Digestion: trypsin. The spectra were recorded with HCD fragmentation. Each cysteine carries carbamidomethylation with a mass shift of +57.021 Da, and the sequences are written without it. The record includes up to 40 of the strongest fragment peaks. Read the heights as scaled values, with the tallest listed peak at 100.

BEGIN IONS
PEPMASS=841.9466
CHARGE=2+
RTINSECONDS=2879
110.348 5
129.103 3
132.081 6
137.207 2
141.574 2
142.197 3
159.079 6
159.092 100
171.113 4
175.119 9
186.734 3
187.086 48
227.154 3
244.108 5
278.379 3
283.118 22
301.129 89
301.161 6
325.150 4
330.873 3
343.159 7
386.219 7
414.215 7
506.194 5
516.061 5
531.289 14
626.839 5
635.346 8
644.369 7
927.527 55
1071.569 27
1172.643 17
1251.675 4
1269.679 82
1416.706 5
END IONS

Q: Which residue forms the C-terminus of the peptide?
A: Arginine (R).

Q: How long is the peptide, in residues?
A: It has 16 residues.

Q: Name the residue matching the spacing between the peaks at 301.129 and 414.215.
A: The observed gap, 113.086, agrees with the residue mass of leucine or isoleucine (L/I), 113.084.

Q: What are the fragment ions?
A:
mz,ion
175.12,y1+
531.29,y4+
644.37,y5+
927.53,y8+
1071.57,y10+
1172.64,y11+
1269.68,y12+
635.35,y12++
301.13,b3+
414.22,b4+
1251.68,y12-H2O+
626.84,y12-NH3++
283.12,b3-H2O+
386.22,a4+
244.11,int GW
343.16,int PTGS
159.09,immonium W

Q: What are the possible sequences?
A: GGWLPTGSPSVILQDR, secure

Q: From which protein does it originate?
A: Cyclic AMP-responsive element-binding protein 3 (CREB3, O43889), residues 353 to 368.

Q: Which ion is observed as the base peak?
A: Ion immonium W is the peak at m/z 159.092: the immonium ion of tryptophan.

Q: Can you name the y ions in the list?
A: y1, y4, y5, y8, y10, y11 and y12.

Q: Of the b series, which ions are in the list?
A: b3 and b4.